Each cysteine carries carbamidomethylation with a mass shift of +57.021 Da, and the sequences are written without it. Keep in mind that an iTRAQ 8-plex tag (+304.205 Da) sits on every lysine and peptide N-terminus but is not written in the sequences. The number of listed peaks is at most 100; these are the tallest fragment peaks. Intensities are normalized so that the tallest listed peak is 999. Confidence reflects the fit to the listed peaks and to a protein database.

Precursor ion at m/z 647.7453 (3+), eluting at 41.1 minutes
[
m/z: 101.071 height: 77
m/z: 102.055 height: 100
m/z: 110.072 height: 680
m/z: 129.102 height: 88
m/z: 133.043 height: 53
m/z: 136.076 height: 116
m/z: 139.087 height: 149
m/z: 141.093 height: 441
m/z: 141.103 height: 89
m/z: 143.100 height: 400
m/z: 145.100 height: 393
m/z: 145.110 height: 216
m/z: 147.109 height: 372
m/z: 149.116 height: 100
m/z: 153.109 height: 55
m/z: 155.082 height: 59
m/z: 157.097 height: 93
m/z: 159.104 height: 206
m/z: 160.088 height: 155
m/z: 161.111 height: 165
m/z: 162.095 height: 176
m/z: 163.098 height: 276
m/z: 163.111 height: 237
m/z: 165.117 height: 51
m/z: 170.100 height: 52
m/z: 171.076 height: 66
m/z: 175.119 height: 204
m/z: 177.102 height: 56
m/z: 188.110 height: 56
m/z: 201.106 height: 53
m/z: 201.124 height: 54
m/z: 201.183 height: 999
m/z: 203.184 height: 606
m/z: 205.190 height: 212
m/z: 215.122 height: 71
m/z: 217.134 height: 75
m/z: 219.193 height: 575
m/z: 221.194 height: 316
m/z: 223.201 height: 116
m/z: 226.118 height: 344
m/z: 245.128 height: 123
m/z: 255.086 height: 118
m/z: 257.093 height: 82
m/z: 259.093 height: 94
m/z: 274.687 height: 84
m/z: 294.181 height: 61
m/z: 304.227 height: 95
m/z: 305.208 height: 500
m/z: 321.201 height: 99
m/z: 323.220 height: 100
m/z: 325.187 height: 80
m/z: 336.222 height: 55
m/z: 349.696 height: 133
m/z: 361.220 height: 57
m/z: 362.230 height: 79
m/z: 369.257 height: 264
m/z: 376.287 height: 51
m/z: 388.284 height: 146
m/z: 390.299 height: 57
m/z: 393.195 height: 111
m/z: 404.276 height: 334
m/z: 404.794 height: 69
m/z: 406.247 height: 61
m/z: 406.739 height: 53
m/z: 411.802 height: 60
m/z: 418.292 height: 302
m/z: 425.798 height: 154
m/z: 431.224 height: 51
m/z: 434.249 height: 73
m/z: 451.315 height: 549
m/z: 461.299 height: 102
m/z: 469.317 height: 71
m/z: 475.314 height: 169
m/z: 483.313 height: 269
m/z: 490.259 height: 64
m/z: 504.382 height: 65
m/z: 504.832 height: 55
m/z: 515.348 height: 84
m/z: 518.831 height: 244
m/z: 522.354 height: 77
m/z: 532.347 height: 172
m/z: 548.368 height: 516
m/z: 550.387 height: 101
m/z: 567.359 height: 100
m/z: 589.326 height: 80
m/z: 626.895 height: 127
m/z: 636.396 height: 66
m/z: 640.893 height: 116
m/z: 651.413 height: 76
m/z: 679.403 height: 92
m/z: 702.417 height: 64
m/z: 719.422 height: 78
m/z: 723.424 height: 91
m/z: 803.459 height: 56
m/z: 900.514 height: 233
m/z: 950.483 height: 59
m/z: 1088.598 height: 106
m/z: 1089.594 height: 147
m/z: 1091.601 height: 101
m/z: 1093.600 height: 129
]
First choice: KVEAPFIPK (0.90)
PTMs: only the fixed ones
Molecular formula: C71[13C]21H153N20[15N]3O21
Error: -4.4 ppm
Matched intensity: 17%
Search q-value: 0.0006
Identified fragments: 102.055 (immonium E); 274.687 (y2^2+); 305.208 (tag ion); 369.257 (b1^2+); 451.315 (y1); 483.313 (b3^2+); 518.831 (b4^2+); 548.368 (y2); 567.359 (b5^2+); 640.893 (b6^2+)

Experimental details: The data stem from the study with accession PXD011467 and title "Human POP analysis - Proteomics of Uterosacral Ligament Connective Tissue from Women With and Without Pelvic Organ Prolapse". The analysed material came from Homo sapiens. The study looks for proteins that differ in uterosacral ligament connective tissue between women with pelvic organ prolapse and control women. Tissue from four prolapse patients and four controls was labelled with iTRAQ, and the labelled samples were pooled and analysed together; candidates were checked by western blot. The sample: material: uterosacral ligament connective tissue. Proteins were digested with trypsin. Instrument = Q Exactive.